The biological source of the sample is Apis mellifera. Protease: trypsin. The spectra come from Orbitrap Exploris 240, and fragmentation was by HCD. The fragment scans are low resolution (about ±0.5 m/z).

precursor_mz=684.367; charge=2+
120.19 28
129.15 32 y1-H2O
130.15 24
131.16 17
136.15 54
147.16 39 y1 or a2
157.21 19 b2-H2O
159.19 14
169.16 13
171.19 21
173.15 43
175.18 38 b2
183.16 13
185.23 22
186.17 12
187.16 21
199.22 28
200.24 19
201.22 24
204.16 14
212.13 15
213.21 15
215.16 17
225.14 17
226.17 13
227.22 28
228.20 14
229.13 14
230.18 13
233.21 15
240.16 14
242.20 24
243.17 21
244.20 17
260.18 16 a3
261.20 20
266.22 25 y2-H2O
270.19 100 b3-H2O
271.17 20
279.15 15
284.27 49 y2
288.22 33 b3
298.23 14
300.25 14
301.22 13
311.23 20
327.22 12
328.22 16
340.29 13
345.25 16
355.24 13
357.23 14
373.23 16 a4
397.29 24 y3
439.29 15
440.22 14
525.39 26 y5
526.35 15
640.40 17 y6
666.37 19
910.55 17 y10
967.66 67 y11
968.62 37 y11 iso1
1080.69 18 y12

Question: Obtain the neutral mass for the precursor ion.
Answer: First m/z − 1.00728, then × 2: 1366.719 Da.

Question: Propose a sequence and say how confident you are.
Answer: SSLLGGGGVDGAIHK
P(correct): 99%

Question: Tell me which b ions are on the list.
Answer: b2 and b3.

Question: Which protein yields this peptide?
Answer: Uncharacterized protein LOC408589 isoform X1 (408589, A0A7M7TFQ8), residues 126 to 140.